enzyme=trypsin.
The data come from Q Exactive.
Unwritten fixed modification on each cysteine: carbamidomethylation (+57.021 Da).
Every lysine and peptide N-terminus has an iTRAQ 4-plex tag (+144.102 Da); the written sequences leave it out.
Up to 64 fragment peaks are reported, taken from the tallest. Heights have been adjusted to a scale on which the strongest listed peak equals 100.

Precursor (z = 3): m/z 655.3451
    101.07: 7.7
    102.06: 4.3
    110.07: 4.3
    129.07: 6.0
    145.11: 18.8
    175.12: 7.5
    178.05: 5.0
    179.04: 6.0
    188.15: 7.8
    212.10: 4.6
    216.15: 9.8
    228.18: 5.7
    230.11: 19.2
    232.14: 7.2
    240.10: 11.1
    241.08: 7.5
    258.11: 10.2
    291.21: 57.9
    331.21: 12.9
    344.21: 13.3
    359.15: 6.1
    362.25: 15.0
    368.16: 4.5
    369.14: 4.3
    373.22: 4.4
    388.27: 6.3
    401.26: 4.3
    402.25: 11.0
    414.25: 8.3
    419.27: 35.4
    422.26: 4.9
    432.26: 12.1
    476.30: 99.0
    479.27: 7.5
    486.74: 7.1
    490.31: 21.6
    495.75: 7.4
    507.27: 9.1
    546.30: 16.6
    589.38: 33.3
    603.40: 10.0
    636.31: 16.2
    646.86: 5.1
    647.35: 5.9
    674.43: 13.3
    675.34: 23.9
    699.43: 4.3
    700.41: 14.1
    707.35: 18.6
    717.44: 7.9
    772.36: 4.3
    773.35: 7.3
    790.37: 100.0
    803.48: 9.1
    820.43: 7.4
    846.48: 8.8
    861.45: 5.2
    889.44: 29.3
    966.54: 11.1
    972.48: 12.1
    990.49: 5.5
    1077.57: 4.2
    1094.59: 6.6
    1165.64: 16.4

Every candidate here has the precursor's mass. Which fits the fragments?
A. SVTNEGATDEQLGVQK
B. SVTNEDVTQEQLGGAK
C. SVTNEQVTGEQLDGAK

B, i.e. SVTNEDVTQEQLGGAK. b and y ions matched in the spectrum: 7 for A, 15 for B and 8 for C.

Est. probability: 99%
Peak assignments: 101.07 is Q immonium; 102.06 is E immonium; 129.07 is internal GA; 145.11 is whole tag; 212.10 is internal TQ-H2O; 230.11 is internal TQ; 232.14 is b1; 240.10 is internal QE-H2O; 258.11 is internal QE; 291.21 is y1; 331.21 is b2; 359.15 is internal TQE; 362.25 is y2; 401.26 is y3-H2O; 402.25 is y3-NH3; 414.25 is b3-H2O; 419.27 is y3; 432.26 is b3; 476.30 is y4; 546.30 is b4; 589.38 is y5; 647.35 is a5; 675.34 is b5; 700.41 is y6-NH3; 717.44 is y6; 772.36 is b6-H2O; 773.35 is b6-NH3; 790.37 is b6; 846.48 is y7; 861.45 is a7; 889.44 is b7; 972.48 is b8-H2O; 990.49 is b8